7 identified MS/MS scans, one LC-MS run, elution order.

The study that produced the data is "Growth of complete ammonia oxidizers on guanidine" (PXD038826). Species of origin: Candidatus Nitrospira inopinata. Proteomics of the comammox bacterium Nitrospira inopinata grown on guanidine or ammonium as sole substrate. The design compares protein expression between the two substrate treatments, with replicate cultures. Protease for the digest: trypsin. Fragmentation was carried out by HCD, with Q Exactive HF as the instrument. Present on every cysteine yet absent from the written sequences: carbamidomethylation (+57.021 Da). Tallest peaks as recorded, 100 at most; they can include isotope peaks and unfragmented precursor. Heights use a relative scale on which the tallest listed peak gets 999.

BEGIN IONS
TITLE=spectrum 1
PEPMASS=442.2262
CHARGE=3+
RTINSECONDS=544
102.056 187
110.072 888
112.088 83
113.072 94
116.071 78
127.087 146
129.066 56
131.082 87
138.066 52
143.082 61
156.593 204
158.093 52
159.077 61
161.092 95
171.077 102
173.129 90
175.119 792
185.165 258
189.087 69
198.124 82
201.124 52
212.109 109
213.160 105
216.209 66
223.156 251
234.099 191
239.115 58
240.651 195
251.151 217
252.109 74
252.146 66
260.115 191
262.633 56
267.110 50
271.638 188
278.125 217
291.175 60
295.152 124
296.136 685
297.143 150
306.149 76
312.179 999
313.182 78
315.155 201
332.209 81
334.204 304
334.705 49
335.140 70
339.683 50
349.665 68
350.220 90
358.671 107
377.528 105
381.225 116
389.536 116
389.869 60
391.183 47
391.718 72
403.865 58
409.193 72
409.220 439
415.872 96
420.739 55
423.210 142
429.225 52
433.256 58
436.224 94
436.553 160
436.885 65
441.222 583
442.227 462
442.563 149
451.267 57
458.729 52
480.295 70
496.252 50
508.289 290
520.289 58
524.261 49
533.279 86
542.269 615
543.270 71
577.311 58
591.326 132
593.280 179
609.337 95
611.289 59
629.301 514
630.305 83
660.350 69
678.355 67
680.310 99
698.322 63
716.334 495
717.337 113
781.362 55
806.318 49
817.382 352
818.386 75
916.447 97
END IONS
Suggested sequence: GTHIVTSSTEHR
Match confidence: 99%
Molecular formula: C54H89N19O20
Error: +2.7 ppm
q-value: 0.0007
Protein: Cysteine desulfurase IscS (iscS, A0A0S4KQP1)
Position in protein: 92-103
Stretches of unproven order: G1-T2, T9-E10
Assigned peaks: imm. E 102.056, imm. H 110.072, imm. R-NH3 112.088, a2+ 131.082, y2++ 156.593, y1-NH3+ 158.093, b2+ 159.077, internal-TS-CO 161.092, internal-TS-H2O 171.077, internal-VT-CO 173.129, y1+ 175.119, internal-IV-CO 185.165, internal-TS 189.087, internal-VT 201.124, y3-H2O++ 212.109, internal-IV 213.160, internal-HI-CO 223.156, internal-TH 239.115, internal-HI 251.151, y4-H2O++ 262.633, internal-EH 267.110, y4++ 271.638, b3-H2O+ 278.125, y2-NH3+ 295.152, b3+ 296.136, y5-H2O++ 306.149, y2+ 312.179, y2+ isotope 313.182, y5++ 315.155, b7-H2O++ 339.683, y6-H2O++ 349.665, internal-HIV 350.220, y6++ 358.671, a4+ 381.225, y10+++ 389.536, y10+++ isotope 389.869, y7++ 409.193, b4+ 409.220, y3-H2O+ 423.210, precursor-H2O+++ 436.224, precursor-NH3+++ 436.553, precursor-NH3+++ isotope 436.885, precursor+++ 442.227, precursor+++ isotope 442.563, internal-THIV 451.267, y8++ 458.729, a5+ 480.295, b5+ 508.289, y4-H2O+ 524.261, y4+ 542.269, y4+ isotope 543.270, b6-H2O+ 591.326, b6+ 609.337, y5-H2O+ 611.289, y5+ 629.301, y5+ isotope 630.305, b7-H2O+ 678.355, y6-H2O+ 698.322, y6+ 716.334, y6+ isotope 717.337, y7+ 817.382, y7+ isotope 818.386, y8+ 916.447

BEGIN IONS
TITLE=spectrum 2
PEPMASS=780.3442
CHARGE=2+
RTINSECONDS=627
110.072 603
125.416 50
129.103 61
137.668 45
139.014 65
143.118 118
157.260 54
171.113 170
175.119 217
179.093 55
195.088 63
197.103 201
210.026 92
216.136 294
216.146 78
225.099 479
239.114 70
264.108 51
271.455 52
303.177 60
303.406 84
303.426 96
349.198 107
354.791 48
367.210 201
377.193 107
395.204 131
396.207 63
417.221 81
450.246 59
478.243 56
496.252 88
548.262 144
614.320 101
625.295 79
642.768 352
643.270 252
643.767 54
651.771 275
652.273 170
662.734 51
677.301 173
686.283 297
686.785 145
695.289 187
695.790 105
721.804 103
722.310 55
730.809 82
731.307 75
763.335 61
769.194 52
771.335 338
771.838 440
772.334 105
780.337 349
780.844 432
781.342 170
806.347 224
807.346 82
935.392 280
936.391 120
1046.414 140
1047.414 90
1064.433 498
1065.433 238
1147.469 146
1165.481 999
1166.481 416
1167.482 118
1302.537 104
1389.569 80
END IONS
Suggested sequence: VASHTEEEEMNQR
Match confidence: 99%
Molecular formula: C61H98N20O26S
Error: +3.6 ppm
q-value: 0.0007
Protein: Uncharacterized protein (NITINOP_3025, A0A0S4KXE3)
Position in protein: 5-17
Stretches of unproven order: none
Assigned peaks: imm. H 110.072, a2+ 143.118, b2+ 171.113, y1+ 175.119, internal-SH-CO 197.103, internal-SH 225.099, internal-HT 239.114, y2+ 303.177, a4+ 367.210, b4-H2O+ 377.193, b4+ 395.204, b4+ isotope 396.207, y3+ 417.221, b5-H2O+ 478.243, b5+ 496.252, y4+ 548.262, b6+ 625.295, y10-H2O++ 642.768, y10-H2O++ isotope 643.270, y10-H2O++ 2nd isotope 643.767, y10++ 651.771, y10++ isotope 652.273, y5+ 677.301, y11-H2O++ 686.283, y11-H2O++ isotope 686.785, y11++ 695.289, y11++ isotope 695.790, y12-H2O++ 721.804, y12-H2O++ isotope 722.310, y12++ 730.809, y12++ isotope 731.307, precursor-H2O++ 771.335, precursor-H2O++ isotope 771.838, precursor-H2O++ 2nd isotope 772.334, precursor++ 780.337, precursor++ isotope 780.844, precursor++ 2nd isotope 781.342, y6+ 806.347, y6+ isotope 807.346, y7+ 935.392, y7+ isotope 936.391, y8-H2O+ 1046.414, y8-H2O+ isotope 1047.414, y8+ 1064.433, y8+ isotope 1065.433, y9-H2O+ 1147.469, y9+ 1165.481, y9+ isotope 1166.481, y9+ 2nd isotope 1167.482, y10+ 1302.537, y11+ 1389.569

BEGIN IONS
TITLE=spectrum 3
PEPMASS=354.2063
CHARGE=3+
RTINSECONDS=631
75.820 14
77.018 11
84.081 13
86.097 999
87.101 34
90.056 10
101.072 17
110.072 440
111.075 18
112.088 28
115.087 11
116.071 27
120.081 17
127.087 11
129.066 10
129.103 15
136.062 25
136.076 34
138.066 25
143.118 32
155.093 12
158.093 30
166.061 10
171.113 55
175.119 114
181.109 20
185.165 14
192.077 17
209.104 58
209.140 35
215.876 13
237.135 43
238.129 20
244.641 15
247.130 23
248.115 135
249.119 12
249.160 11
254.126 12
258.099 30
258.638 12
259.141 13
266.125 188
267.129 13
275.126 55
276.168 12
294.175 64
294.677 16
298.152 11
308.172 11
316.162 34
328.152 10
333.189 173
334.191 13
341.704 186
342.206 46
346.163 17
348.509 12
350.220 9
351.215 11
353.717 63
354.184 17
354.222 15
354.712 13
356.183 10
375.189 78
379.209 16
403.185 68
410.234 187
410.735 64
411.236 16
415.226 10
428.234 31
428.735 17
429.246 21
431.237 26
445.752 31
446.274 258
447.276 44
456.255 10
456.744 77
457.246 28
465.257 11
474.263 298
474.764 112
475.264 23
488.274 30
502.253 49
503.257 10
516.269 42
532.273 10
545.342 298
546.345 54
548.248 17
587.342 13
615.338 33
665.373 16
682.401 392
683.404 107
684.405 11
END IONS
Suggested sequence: LGAHHVIGTR
Match confidence: 99%
Molecular formula: C46H77N17O12
Error: +3.1 ppm
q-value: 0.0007
Protein: Isoleucine--tRNA ligase (ileS, A0A0S4KR26)
Position in protein: 290-299
Stretches of unproven order: none
Assigned peaks: imm. L/I 86.097, imm. L/I isotope 87.101, internal-GA-CO 101.072, imm. H 110.072, imm. H isotope 111.075, imm. R-NH3 112.088, internal-GA 129.066, a2+ 143.118, y1-NH3+ 158.093, b2+ 171.113, y1+ 175.119, internal-AH-CO 181.109, internal-AH 209.104, internal-HV-CO 209.140, internal-HV 237.135, internal-HH-CO 247.130, b5++ 258.638, y2-NH3+ 259.141, internal-GAH 266.125, internal-GAH isotope 267.129, internal-HH 275.126, y2+ 276.168, b6++ 308.172, y3-NH3+ 316.162, y3+ 333.189, y3+ isotope 334.191, y6++ 341.704, y6++ isotope 342.206, internal-AHH 346.163, internal-HVI 350.220, a4+ 351.215, b4+ 379.209, internal-GAHH 403.185, y7++ 410.234, y7++ isotope 410.735, y7++ 2nd isotope 411.236, y4-NH3+ 429.246, y8++ 445.752, y4+ 446.274, y4+ isotope 447.276, y9-H2O++ 465.257, y9++ 474.263, y9++ isotope 474.764, y9++ 2nd isotope 475.264, a5+ 488.274, b5+ 516.269, y5+ 545.342, y5+ isotope 546.345, a6+ 587.342, b6+ 615.338, y6-NH3+ 665.373, y6+ 682.401, y6+ isotope 683.404, y6+ 2nd isotope 684.405

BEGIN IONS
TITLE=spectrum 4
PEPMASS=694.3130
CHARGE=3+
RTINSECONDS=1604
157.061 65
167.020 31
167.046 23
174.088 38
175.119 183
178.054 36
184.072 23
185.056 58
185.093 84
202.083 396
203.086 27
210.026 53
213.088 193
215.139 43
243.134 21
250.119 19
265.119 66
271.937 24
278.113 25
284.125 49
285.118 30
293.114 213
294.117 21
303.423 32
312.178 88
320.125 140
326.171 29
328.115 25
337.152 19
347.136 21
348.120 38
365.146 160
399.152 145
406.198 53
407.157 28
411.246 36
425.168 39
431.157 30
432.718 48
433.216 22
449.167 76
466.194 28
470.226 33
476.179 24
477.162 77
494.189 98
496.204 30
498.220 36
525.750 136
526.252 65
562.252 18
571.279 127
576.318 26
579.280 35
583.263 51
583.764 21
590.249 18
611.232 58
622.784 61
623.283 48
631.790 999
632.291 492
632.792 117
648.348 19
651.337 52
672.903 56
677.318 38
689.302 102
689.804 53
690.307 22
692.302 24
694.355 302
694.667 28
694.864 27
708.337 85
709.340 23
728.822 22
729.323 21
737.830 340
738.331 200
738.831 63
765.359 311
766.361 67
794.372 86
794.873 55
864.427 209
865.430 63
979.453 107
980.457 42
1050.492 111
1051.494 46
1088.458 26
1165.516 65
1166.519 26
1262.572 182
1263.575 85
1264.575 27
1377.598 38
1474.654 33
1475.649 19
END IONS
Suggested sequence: SNYELPDPDADVGHCVHR
Match confidence: 99%
Molecular formula: C87H129N27O31S
Error: +5.0 ppm
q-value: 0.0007
Protein: Exo-alpha-sialidase (NITINOP_1529, A0A0S4KTI6)
Position in protein: 224-241
Stretches of unproven order: S1-N2
Assigned peaks: a2+ 174.088, y1+ 175.119, b2-H2O+ 184.072, b2-NH3+ 185.056, internal-PD-CO 185.093, b2+ 202.083, b2+ isotope 203.086, internal-PD 213.088, internal-EL-CO 215.139, internal-EL 243.134, internal-NY-CO 250.119, internal-YE-CO 265.119, internal-NY 278.113, internal-PDA 284.125, internal-YE 293.114, internal-YE isotope 294.117, y2+ 312.178, internal-LPD 326.171, internal-DPD 328.115, a3+ 337.152, b3-H2O+ 347.136, b3-NH3+ 348.120, b3+ 365.146, internal-DPDA 399.152, internal-YEL 406.198, internal-NYE 407.157, y3+ 411.246, internal-PDPD 425.168, y7++ 432.718, y7++ isotope 433.216, a4+ 466.194, b4-H2O+ 476.179, b4-NH3+ 477.162, b4+ 494.189, internal-PDPDA 496.204, internal-PDADV 498.220, y9++ 525.750, y9++ isotope 526.252, y4+ 571.279, y10++ 583.263, y10++ isotope 583.764, b5-NH3+ 590.249, internal-PDPDAD 611.232, y11-H2O++ 622.784, y11-H2O++ isotope 623.283, y11++ 631.790, y11++ isotope 632.291, y11++ 2nd isotope 632.792, y12++ 689.302, y12++ isotope 689.804, y12++ 2nd isotope 690.307, y5+ 708.337, y5+ isotope 709.340, y13-H2O++ 728.822, y13-H2O++ isotope 729.323, y13++ 737.830, y13++ isotope 738.331, y13++ 2nd isotope 738.831, y6+ 765.359, y6+ isotope 766.361, y14++ 794.372, y14++ isotope 794.873, y7+ 864.427, y7+ isotope 865.430, y8+ 979.453, y8+ isotope 980.457, y9+ 1050.492, y9+ isotope 1051.494, y10+ 1165.516, y10+ isotope 1166.519, y11+ 1262.572, y11+ isotope 1263.575, y11+ 2nd isotope 1264.575, y12+ 1377.598, y13+ 1474.654, y13+ isotope 1475.649

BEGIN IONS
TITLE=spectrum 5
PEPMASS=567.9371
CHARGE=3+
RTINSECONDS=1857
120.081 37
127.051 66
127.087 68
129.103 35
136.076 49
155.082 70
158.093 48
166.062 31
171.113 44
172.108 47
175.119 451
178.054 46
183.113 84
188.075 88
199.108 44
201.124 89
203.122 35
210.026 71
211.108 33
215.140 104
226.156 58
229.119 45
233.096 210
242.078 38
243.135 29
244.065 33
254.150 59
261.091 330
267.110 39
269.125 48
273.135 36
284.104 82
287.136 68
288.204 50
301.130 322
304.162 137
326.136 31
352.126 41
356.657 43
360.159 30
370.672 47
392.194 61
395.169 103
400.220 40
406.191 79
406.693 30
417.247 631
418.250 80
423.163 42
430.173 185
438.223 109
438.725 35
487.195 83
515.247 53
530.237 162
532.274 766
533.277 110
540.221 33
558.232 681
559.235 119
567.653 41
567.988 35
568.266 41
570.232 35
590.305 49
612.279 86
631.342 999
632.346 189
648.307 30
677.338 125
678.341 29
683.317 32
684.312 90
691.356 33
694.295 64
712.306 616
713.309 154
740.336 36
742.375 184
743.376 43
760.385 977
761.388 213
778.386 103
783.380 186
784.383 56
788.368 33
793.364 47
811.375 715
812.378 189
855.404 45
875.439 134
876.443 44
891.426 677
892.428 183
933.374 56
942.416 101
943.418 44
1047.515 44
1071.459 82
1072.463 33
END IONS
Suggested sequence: YHEGAPGVMEVDLER
Match confidence: 99%
Molecular formula: C73H112N20O25S
Error: +3.9 ppm
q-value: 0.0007
Protein: Plastocyanin-like domain-containing protein (NITINOP_0723, A0A0S4KVS0)
Position in protein: 1202-1216
Stretches of unproven order: Y1-H2
Assigned peaks: internal-PG-CO 127.087, imm. Y 136.076, internal-PG 155.082, y1-NH3+ 158.093, y1+ 175.119, internal-EV-CO 201.124, internal-EV-H2O 211.108, internal-LE-CO 215.140, internal-EV 229.119, internal-ME-CO 233.096, internal-LE 243.135, internal-PGV 254.150, internal-ME 261.091, internal-HE 267.110, a2+ 273.135, y2-NH3+ 287.136, b2+ 301.130, y2+ 304.162, b7++ 356.657, internal-VME 360.159, internal-HEGA 395.169, y3-NH3+ 400.220, b8++ 406.191, b8++ isotope 406.693, y3+ 417.247, y3+ isotope 418.250, b3+ 430.173, b4+ 487.195, y4-NH3+ 515.247, a5+ 530.237, y4+ 532.274, y4+ isotope 533.277, b5-H2O+ 540.221, b5+ 558.232, b5+ isotope 559.235, y5+ 631.342, y5+ isotope 632.346, a7+ 684.312, b7-H2O+ 694.295, b7+ 712.306, b7+ isotope 713.309, y6-H2O+ 742.375, y6-H2O+ isotope 743.376, y6+ 760.385, y6+ isotope 761.388, a8+ 783.380, a8+ isotope 784.383, b8-H2O+ 793.364, b8+ 811.375, b8+ isotope 812.378, y7+ 891.426, y7+ isotope 892.428, b9+ 942.416, b9+ isotope 943.418, y9+ 1047.515, b10+ 1071.459, b10+ isotope 1072.463

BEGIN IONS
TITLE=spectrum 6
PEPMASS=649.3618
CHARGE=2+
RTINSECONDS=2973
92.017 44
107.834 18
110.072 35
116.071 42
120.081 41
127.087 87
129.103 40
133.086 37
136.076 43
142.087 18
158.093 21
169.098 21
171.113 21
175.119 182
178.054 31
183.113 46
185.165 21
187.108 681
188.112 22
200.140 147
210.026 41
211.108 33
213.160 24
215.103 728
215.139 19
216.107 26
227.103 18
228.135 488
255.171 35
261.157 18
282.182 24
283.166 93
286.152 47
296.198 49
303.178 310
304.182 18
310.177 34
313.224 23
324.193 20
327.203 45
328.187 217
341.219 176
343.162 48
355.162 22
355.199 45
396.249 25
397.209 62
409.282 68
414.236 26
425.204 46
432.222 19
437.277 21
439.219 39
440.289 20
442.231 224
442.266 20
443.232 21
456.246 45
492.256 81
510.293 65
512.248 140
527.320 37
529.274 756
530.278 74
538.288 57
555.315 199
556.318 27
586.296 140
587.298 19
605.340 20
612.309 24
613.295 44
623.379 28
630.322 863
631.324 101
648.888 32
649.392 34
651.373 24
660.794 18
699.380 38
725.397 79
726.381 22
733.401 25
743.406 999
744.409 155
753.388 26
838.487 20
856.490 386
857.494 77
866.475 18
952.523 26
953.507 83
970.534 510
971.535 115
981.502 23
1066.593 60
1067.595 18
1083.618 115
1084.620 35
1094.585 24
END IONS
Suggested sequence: DVLNLLTPEQR
Match confidence: 99%
Molecular formula: C56H96N16O19
Error: +4.1 ppm
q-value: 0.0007
Protein: Periplasmic heavy metal sensor (NITINOP_2655, A0A0S4KYV7)
Position in protein: 140-150
Stretches of unproven order: D1-V2
Assigned peaks: y1-NH3+ 158.093, y1+ 175.119, internal-VL-CO 185.165, a2+ 187.108, a2+ isotope 188.112, internal-LN-CO 200.140, internal-VL 213.160, b2+ 215.103, internal-LT 215.139, b2+ isotope 216.107, internal-PE 227.103, internal-LN 228.135, y2-NH3+ 286.152, y2+ 303.178, y2+ isotope 304.182, b3-H2O+ 310.177, internal-VLN 327.203, b3+ 328.187, internal-LNL 341.219, internal-PEQ 355.162, a4+ 414.236, b4-NH3+ 425.204, y3+ 432.222, internal-VLNL 440.289, b4+ 442.231, internal-NLLT 442.266, b4+ isotope 443.232, y4-NH3+ 512.248, a5+ 527.320, y4+ 529.274, y4+ isotope 530.278, b5-NH3+ 538.288, b5+ 555.315, b5+ isotope 556.318, y5-H2O+ 612.309, y5-NH3+ 613.295, y5+ 630.322, y5+ isotope 631.324, b6-NH3+ 651.373, y6-H2O+ 725.397, y6-NH3+ 726.381, y6+ 743.406, y6+ isotope 744.409, y7-H2O+ 838.487, y7+ 856.490, y7+ isotope 857.494, y8-H2O+ 952.523, y8-NH3+ 953.507, y8+ 970.534, y8+ isotope 971.535, y9-NH3+ 1066.593, y9-NH3+ isotope 1067.595, y9+ 1083.618, y9+ isotope 1084.620

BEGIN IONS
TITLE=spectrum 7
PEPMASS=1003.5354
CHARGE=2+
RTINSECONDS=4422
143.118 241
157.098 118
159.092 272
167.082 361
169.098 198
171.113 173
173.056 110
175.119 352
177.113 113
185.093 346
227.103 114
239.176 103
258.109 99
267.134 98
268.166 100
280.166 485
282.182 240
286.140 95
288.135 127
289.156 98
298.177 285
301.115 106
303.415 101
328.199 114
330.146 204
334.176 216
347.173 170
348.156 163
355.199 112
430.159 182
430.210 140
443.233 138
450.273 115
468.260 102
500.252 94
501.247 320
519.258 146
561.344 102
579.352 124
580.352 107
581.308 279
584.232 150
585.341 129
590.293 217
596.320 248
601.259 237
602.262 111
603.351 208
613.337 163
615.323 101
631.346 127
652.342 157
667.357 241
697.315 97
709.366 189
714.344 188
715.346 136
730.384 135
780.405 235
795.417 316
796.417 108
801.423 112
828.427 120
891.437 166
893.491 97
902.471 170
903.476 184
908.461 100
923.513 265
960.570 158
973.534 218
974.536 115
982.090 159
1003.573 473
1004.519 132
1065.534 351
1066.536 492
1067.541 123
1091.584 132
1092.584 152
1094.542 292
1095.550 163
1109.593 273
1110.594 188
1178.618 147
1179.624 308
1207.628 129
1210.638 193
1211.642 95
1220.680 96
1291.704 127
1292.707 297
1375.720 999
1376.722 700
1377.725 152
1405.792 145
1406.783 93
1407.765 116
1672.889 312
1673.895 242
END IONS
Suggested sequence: GIYPSLPALWQAGAKWTF
Match confidence: 99%
Molecular formula: C99H140N22O23
Error: +5.0 ppm
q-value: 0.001
Protein: Putative Iron(III) dicitrate transport protein FecA (NITINOP_1884, A0A0S4KUJ1)
Position in protein: 773-790
Stretches of unproven order: G1-I2, P4-L6, P7-A8, K15-W16, T17-F18
Assigned peaks: a2+ 143.118, imm. W 159.092, b2+ 171.113, y2+ 267.134, internal-PSL-H2O 280.166, internal-LPA 282.182, internal-PSL 298.177, internal-AGAK 328.199, internal-YPS-H2O 330.146, b3+ 334.176, internal-YPS 348.156, internal-PALW 468.260, b5-H2O+ 500.252, internal-PSLPAL 579.352, y4+ 581.308, internal-PALWQ 596.320, a6+ 603.351, b6-H2O+ 613.337, b6+ 631.346, y5+ 652.342, internal-PALWQA 667.357, y6+ 709.366, y7+ 780.405, y15-NH3++ 828.427, y8-NH3+ 891.437, y8+ 908.461, y9+ 1094.542, y9+ isotope 1095.550, y10+ 1207.628, y12+ 1375.720, y12+ isotope 1376.722, y12+ 2nd isotope 1377.725, y15+ 1672.889, y15+ isotope 1673.895